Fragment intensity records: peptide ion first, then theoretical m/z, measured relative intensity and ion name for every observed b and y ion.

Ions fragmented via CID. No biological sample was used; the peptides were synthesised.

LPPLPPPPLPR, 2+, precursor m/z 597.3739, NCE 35
<peaks>
    175.12: 0.1 (y1)
    211.14: 8.1 (b2)
    272.17: 0.3 (y2)
    290.18: 1.0 (y5 2+)
    308.20: 8.7 (b3)
    338.71: 0.9 (y6 2+)
    385.26: 0.1 (y3)
    387.24: 31.3 (y7 2+)
    421.28: 64.2 (b4)
    443.78: 0.2 (y8 2+)
    482.31: 0.4 (y4)
    492.31: 15.1 (y9 2+)
    518.33: 3.6 (b5)
    540.83: 45.8 (y10 2+)
    579.36: 1.5 (y5)
    615.39: 0.5 (b6)
    676.41: 4.4 (y6)
    712.44: 0.2 (b7)
    773.47: 100.0 (y7)
    809.49: 0.2 (b8)
    886.55: 2.0 (y8)
    922.58: 0.7 (b9)
    983.60: 36.7 (y9)
    1019.63: 0.2 (b10)
</peaks>

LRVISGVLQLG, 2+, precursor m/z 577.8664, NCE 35
<peaks>
    189.12: 5.5 (y2)
    270.19: 2.1 (b2)
    285.19: 0.1 (b5 2+)
    317.18: 5.5 (y3)
    363.24: 1.6 (b7 2+)
    369.26: 1.2 (b3)
    419.78: 6.4 (b8 2+)
    430.27: 10.9 (y4)
    482.34: 10.9 (b4)
    483.81: 67.3 (b9 2+)
    521.32: 1.3 (y10 2+)
    529.33: 1.6 (y5)
    540.35: 100.0 (b10 2+)
    569.38: 10.3 (b5)
    586.36: 0.8 (y6)
    626.40: 1.6 (b6)
    673.39: 6.1 (y7)
    725.47: 30.3 (b7)
    786.47: 0.9 (y8)
    838.55: 20.1 (b8)
    885.54: 2.1 (y9)
    966.61: 45.0 (b9)
    1041.64: 0.1 (y10)
</peaks>

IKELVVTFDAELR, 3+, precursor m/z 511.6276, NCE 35
<peaks>
    175.12: 3.3 (y1)
    186.12: 0.3 (b3 2+)
    209.13: 0.3 (y3 2+)
    242.19: 4.1 (b2)
    244.65: 1.6 (y4 2+)
    288.20: 17.9 (y2)
    292.19: 6.6 (b5 2+)
    302.16: 5.1 (y5 2+)
    341.73: 15.9 (b6 2+)
    371.23: 2.2 (b3)
    375.69: 46.1 (y6 2+)
    392.25: 24.5 (b7 2+)
    417.25: 30.4 (y3)
    426.22: 50.6 (y7 2+)
    465.79: 26.7 (b8 2+)
    475.75: 31.1 (y8 2+)
    484.31: 23.5 (b4)
    488.28: 53.6 (y4)
    523.30: 21.2 (b9 2+)
    525.28: 6.5 (y9 2+)
    558.82: 4.4 (b10 2+)
    581.83: 1.1 (y10 2+)
    583.38: 45.6 (b5)
    603.31: 100.0 (y5)
    623.34: 7.6 (b11 2+)
    646.35: 5.2 (y11 2+)
    679.88: 2.1 (b12 2+)
    682.45: 55.5 (b6)
    710.40: 2.8 (y12 2+)
    750.38: 46.8 (y6)
    783.50: 25.6 (b7)
    851.43: 23.7 (y7)
    930.57: 3.1 (b8)
    950.49: 1.3 (y8)
    1045.59: 0.6 (b9)
    1049.56: 0.1 (y9)
    1245.67: 0.4 (b11)
</peaks>

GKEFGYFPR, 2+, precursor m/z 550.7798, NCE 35
<peaks>
    175.12: 2.4 (y1)
    186.12: 20.9 (b2)
    260.13: 0.2 (b5 2+)
    272.17: 10.5 (y2)
    315.17: 19.8 (b3)
    415.20: 0.8 (b7 2+)
    419.24: 20.4 (y3)
    458.22: 0.6 (y7 2+)
    462.23: 19.8 (b4)
    519.26: 10.1 (b5)
    522.27: 3.7 (y8 2+)
    582.30: 13.8 (y4)
    639.32: 53.8 (y5)
    682.32: 10.7 (b6)
    786.39: 84.9 (y6)
    829.39: 8.5 (b7)
    915.44: 100.0 (y7)
    926.44: 1.9 (b8)
</peaks>